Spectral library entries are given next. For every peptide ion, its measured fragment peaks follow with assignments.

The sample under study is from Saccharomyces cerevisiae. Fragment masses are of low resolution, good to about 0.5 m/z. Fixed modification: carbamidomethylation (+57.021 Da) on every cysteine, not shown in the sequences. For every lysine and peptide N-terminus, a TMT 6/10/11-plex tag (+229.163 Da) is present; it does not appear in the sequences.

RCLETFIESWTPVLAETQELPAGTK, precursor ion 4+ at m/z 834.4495
-----
* 351.75,22 "y5^2"
* 376.24,22 "y1"
* 534.28,14 "y3"
* 605.39,8 "y4"
* 640.07,10 "b8^2"
* 662.17,9
* 663.19,8
* 671.24,12
* 683.35,12 "b9^2"
* 684.42,27 "y5-18"
* 701.68,11
* 702.46,100 "y5"
* 703.55,29 "y5 M+1"
* 720.31,10
* 721.65,9
* 735.95,13
* 749.59,11
* 761.01,19
* 767.76,14
* 770.01,10
* 770.65,15
* 775.08,8
* 776.71,38 "b10^2"
* 785.04,11
* 788.59,8
* 791.65,12
* 795.72,9
* 797.04,10
* 798.08,12
* 799.35,10
* 801.38,8
* 802.28,11
* 804.61,9
* 805.51,25
* 806.63,14
* 813.08,12
* 815.26,24
* 816.58,44
* 818.21,27
* 819.98,9
* 821.85,14
* 822.76,11
* 823.58,20
* 825.52,14
* 826.59,11
* 841.14,57
* 868.38,8
* 872.85,13
* 878.77,57
* 910.81,8
* 925.18,19 "b13^2"
* 927.48,9 "y7-17"
* 936.49,16
* 981.63,40 "b14^2"
* 987.25,9
* 993.61,9
* 1006.62,10
* 1017.37,25 "b15^2"
* 1054.72,15
* 1063.36,8
* 1081.92,23 "b16^2"
* 1132.58,18 "b7-17 or b17^2"
* 1260.96,61 "b19^2"
* 1317.54,59 "b20^2"
-----
ID confidence: 99%